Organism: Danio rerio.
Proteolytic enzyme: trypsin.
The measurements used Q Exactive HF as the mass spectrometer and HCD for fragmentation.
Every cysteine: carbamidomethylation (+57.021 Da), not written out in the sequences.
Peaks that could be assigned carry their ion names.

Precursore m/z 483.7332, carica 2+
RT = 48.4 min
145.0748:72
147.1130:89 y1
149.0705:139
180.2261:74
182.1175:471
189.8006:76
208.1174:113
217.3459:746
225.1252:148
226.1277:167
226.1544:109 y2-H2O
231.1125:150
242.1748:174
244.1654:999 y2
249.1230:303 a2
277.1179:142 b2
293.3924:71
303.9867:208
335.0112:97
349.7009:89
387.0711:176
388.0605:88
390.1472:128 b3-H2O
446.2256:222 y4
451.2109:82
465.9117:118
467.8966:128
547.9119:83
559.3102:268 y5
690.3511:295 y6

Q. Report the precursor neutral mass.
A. 965.452 Da, found by subtracting 1.00728 from the m/z and multiplying the difference by 2.

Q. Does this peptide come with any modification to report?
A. No, none to report.

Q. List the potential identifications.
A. EFMISDPK
Confidence in the match: 0.99

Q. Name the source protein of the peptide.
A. Coactosin-like protein (cotl1, Q6PFT7), residues 111 to 118.

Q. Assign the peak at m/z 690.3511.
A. The annotation at m/z 690.3511 is y6, which stands for the last 6 residues (MISDPK), charge 1+.

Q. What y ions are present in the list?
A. y1, y2, y4, y5 and y6.

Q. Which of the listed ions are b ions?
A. b2.